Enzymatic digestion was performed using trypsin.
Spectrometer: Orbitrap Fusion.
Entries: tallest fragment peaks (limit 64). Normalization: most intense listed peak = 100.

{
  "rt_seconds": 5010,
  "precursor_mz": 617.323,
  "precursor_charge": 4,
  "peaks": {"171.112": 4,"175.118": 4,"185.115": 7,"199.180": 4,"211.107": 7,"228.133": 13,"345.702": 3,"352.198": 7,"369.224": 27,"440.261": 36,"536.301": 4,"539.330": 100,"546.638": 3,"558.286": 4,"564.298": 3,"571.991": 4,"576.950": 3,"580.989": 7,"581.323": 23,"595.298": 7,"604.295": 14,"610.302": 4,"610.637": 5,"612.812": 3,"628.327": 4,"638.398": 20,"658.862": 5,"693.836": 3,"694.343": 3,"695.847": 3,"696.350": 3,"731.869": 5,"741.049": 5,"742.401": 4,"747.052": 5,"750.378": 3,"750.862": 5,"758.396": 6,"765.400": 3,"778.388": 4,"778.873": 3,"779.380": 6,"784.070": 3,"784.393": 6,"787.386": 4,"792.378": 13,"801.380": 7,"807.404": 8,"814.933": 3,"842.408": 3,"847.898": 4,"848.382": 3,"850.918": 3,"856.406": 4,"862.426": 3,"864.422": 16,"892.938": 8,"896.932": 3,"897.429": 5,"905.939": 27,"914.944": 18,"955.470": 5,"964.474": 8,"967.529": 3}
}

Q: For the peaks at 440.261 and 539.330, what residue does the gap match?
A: With a residue mass of 99.068, valine (V) matches the gap of 99.069.

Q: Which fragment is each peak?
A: y1 (175.118); y3 (369.224); y3++ (185.115); y4 (440.261); y5 (539.330); y6 (638.398); y9 (967.529); y21+++ (747.052); b2 (228.133); b8 (801.380); b13++ (693.836); b14++ (750.378); b15++ (807.404); b16++ (864.422); b17++ (914.944); b17+++ (610.302); b18++ (964.474); y3-NH3 (352.198); b2-NH3 (211.107); b17-H2O++ (905.939); b18-H2O++ (955.470); precursor-H2O++++ (612.812); internal VA (171.112); b17+++ M+1 (610.637); b13++ M+1 (694.343)

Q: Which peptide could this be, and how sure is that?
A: VQGEDGSKYLAHTLNNTVVAPPR (99%)

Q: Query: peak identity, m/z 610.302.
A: The ion at m/z 610.302 is b17+++, corresponding to the first 17 residues (VQGEDGSKYLAHTLNNT), charge 3+.